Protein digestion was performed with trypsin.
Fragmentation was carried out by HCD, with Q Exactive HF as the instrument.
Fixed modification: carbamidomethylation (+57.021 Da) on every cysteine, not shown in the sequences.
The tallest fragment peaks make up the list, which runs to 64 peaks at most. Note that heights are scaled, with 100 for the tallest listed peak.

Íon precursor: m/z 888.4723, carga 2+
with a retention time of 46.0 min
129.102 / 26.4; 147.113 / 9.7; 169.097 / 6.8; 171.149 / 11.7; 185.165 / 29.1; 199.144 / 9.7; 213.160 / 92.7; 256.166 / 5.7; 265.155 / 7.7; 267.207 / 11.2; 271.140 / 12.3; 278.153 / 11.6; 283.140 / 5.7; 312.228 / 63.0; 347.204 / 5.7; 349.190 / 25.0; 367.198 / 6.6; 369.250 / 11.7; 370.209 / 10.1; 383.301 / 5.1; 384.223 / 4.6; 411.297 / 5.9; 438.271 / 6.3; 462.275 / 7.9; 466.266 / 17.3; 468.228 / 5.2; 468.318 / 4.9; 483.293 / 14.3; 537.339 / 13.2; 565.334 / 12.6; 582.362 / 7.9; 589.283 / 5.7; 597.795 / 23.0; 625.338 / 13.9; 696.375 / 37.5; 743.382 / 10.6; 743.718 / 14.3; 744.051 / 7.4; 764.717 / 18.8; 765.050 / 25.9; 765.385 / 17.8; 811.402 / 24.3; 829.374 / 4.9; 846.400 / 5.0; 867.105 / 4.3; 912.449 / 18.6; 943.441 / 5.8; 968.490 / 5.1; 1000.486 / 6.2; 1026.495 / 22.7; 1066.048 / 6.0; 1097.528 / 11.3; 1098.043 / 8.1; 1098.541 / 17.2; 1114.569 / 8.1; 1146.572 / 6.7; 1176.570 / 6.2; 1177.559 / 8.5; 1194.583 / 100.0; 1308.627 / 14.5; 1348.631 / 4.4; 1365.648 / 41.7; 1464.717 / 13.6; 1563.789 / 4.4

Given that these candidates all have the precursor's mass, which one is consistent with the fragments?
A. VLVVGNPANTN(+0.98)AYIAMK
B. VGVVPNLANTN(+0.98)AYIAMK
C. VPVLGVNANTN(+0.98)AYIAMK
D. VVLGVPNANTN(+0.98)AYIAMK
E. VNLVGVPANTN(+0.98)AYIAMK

Answer: A (VLVVGNPANTN(+0.98)AYIAMK). b and y ions matched to peaks: 21 for A, 11 for B, 10 for C, 16 for D and 14 for E.

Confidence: 99%
Annotation: 1194.583 = y11, 213.160 = b2, 312.228 = b3, 1365.648 = y13, 696.375 = y6, 185.165 = a2, 129.102 = y1-H2O, 349.190 = y3, 811.402 = y7, 597.795 = y11++, 1026.495 = y9, 912.449 = y8, 1308.627 = y12, 625.338 = y5, 1464.717 = y14, 565.334 = b6-NH3, 271.140 = int(VGN), 171.149 = int(VV-CO), 369.250 = int(LVVG), 278.153 = y2, 1097.528 = y10, 370.209 = int(VVGN), 199.144 = int(VV), 147.113 = y1, 1177.559 = y11-NH3, 582.362 = b6, 462.275 = y4, 169.097 = int(PA), 1176.570 = y11-H2O, 411.297 = b4, 589.283 = y11-NH3++, 283.140 = int(NPA), 256.166 = int(VVG), 383.301 = a4, 468.318 = b5, 1563.789 = y15, 1348.631 = y13-NH3